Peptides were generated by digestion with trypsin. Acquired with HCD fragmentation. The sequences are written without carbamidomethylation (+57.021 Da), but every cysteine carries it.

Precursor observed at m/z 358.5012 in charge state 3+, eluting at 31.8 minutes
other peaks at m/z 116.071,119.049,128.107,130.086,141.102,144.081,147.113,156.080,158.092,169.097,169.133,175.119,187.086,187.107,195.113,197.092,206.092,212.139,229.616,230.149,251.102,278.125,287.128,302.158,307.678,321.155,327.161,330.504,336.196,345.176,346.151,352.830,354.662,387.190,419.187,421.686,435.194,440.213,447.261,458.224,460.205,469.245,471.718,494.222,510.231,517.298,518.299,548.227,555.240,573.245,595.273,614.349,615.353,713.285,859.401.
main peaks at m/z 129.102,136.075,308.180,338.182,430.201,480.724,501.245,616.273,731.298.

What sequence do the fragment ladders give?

Converting the precursor at m/z 358.5012 (3+) to neutral mass gives 1072.482 Da.

y series from the C-terminal end, starting value H2O + H+ (19.018):
y1 175.119: +156.101 = R
y2 338.182: +163.063 = Y
y3 501.245: +163.063 = Y
y4 616.273: +115.028 = D
y5 731.298: +115.025 = D
y6 859.401: +128.103 = K
End of the y ladder to MH+: 214.09 = perhaps D + V (order unknown)

b-ion ladder, read starting at the N-terminus, from a single proton (1.007):
b(n) 458.224: +457.217 = a gap of unknown composition
b(n) 573.245: +115.021 = D
Beyond the last b ion, up to the whole peptide (MH+, less water): 482.23 = a gap of unknown composition

These steps get as far as <gap 214.09>KDDYYR, leaving the gaps open.

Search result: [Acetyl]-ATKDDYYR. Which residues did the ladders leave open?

[Acetyl]-AT accounts for the 214.09 gap (calc. 214.095).
Peptide mass: 1072.483 Da (calculated).

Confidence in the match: 99%
Peak assignments:
* 175.119 = y1
* 338.182 = y2
* 501.245 = y3
* 616.273 = y4
* 731.298 = y5
* 859.401 = y6
* 430.201 = y6++
* 480.724 = y7++
* 458.224 = b4
* 229.616 = b4++
* 573.245 = b5
* 287.128 = b5++
* 158.092 = y1-NH3
* 321.155 = y2-NH3
* 713.285 = y5-H2O
* 421.686 = y6-NH3++
* 471.718 = y7-H2O++
* 197.092 = b2-H2O
* 440.213 = b4-H2O
* 555.240 = b5-H2O
* 278.125 = b5-H2O++
* 187.107 = a2
* 212.139 = int(TK-H2O)
* 230.149 = int(TK)
* 345.176 = int(TKD)
* 460.205 = int(TKDD)
* 136.075 = Y immonium